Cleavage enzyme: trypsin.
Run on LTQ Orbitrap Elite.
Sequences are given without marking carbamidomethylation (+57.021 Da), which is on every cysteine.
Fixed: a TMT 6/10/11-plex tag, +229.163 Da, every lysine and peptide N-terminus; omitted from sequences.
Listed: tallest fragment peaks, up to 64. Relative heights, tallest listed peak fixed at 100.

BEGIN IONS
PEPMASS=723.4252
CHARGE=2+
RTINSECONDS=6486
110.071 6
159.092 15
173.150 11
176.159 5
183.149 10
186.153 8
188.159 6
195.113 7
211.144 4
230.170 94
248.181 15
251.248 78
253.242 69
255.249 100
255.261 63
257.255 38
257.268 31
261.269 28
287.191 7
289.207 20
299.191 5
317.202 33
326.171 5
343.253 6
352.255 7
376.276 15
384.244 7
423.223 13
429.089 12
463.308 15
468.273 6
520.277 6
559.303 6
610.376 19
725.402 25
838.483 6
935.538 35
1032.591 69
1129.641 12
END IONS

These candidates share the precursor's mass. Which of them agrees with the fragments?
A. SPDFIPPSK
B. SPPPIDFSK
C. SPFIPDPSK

Best fit: B
For the b and y ions, the match counts are 5 for A, 10 for B and 5 for C.

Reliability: 99%
Matched peaks: 230.170 intact tag; 289.207 a1; 317.202 b1; 326.171 int PID; 376.276 y1; 423.223 int PPID; 463.308 y2; 468.273 y6++; 520.277 int PPPID; 610.376 y3; 725.402 y4; 838.483 y5; 935.538 y6; 1032.591 y7; 1129.641 y8